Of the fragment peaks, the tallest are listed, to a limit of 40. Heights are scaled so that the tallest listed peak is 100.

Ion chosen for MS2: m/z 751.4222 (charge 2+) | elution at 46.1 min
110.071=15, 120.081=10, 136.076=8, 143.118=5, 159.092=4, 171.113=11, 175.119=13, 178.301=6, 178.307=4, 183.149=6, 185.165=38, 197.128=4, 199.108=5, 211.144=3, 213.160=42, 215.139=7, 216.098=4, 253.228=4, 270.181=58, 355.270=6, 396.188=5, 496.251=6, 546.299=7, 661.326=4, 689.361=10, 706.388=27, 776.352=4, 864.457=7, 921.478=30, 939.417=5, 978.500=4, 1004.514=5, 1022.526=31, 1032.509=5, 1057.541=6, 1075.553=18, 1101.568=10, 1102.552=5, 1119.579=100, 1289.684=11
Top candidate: VLGLPTGGTPLGTYR (near certain)
Intensity explained: 79%; Backbone bonds with an ion: 9 of 14; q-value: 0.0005; From protein: Glucosamine-6-phosphate isomerase (O3P69_013389, A0AAW0TZY7); Species: Scylla paramamosain; Specificity: one end was not made by the enzyme
Peak assignments: {"y11": 1119.579, "b3": 270.181, "b2": 213.160, "a2": 185.165, "y10": 1022.526, "y9": 921.478, "y6": 706.388, "y1": 175.119, "internal LG": 171.113, "y13": 1289.684, "y11-H2O": 1101.568, "y6-NH3": 689.361, "Imm-Y": 136.076, "y8": 864.457, "y4": 496.251, "internal LP-CO": 183.149, "internal PT": 199.108, "internal LG-CO": 143.118, "y10-H2O": 1004.514, "y11-NH3": 1102.552, "internal TGG": 216.098, "internal LP": 211.144}

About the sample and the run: Sample organism: Scylla paramamosain. Cleaved with trypsin. Note that the data were acquired on Orbitrap Fusion Lumos with HCD fragmentation.